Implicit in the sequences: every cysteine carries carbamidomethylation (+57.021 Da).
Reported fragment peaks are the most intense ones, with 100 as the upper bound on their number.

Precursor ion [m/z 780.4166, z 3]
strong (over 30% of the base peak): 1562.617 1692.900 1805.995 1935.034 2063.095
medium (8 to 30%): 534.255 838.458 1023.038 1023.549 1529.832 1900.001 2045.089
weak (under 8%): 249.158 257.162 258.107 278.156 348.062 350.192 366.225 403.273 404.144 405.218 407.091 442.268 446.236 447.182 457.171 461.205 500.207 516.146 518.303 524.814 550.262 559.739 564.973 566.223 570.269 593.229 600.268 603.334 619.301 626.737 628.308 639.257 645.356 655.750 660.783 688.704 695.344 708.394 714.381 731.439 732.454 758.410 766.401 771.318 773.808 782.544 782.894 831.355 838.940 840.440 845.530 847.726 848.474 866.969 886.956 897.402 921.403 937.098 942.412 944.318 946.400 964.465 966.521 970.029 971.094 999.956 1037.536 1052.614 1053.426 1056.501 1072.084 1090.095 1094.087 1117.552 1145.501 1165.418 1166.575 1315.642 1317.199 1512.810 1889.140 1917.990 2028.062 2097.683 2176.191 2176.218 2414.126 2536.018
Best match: YLQEIYNSNNQKITNLKQK
How sure: firm
Formula: C103H167N29O33
Monoisotopic mass: 2338.2281 Da
Explained intensity: 48%
Cleavages seen: 9 of 18
From protein: Fibrinogen gamma chain (Fgg, Q8VCM7)
Location: 134-152
Order not fixed by the main ion series: S8-I13, T14-L16, K17-K19
Fragment assignments: a_2 = 249.158; y_2-18 = 257.162; internal QE = 258.107; y_6^2 = 366.225; y_3 = 403.273; b_3 = 405.218; internal ITNL = 442.268; b_4 = 534.255; y_12^2 = 708.394; y_6 = 731.439; y_14-17^2 = 838.458; y_17-18^2 = 1023.038; y_17-17^2 = 1023.549; y_13-17 = 1512.810; y_13 = 1529.832; y_14 = 1692.900; y_15 = 1805.995; y_16-17 = 1917.990; y_16 = 1935.034; y_17-18 = 2045.089; y_17 = 2063.095; y_18 = 2176.191

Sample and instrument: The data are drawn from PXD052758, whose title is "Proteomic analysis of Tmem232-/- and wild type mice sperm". Organism(s): Mus musculus. Experimental condition: material: sperm from caudal epididymis; time: 8 weeks old; multiplexed genotypes: Tmem232 knockout and wild type. Proteolysis was carried out with trypsin. Run on timsTOF Pro. Fragment peaks have been charge-reduced to 1+ wherever their charge could be determined.